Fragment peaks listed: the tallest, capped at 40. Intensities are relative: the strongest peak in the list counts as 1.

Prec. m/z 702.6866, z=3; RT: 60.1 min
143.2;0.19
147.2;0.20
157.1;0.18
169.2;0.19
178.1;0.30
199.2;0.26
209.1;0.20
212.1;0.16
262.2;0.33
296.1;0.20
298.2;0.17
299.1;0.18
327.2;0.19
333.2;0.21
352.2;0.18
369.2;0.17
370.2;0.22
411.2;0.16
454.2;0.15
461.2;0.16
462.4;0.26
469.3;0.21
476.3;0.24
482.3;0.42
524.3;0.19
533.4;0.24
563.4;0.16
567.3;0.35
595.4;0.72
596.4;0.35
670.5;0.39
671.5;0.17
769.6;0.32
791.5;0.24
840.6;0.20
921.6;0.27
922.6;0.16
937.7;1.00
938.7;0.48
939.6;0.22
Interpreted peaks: 147.2 -> y1, 262.2 -> y2, 462.4 -> y4, 469.3 -> y9^2+, 482.3 -> b4, 533.4 -> y5, 595.4 -> b5, 596.4 -> b5 iso1, 670.5 -> y6, 671.5 -> y6 iso1, 769.6 -> y7, 840.6 -> y8, 921.6 -> b8, 922.6 -> b8 iso1, 937.7 -> y9, 938.7 -> y9 iso1
Call: LAC[Carbamidomethyl]HLPNDFTPAVHASLDK
Match probability: 99%
Close rivals: none
Modified residues: carbamidomethylation on C3
Chemical formula: C93H144N26O28S
Monoisotopic mass: 2105.0364 Da
Error: +0.7 ppm
Share of listed intensity explained: 54%
Cleavages seen: 11 of 18
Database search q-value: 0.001
Measured neutral mass: 2105.038 Da
Order not shown by the fragments: L1-H4, P6-D8, F9-T10, S16-L17

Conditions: The peptides result from digestion with trypsin. Peptide fragmentation: HCD. Expect fragment mass errors of up to 0.5 m/z.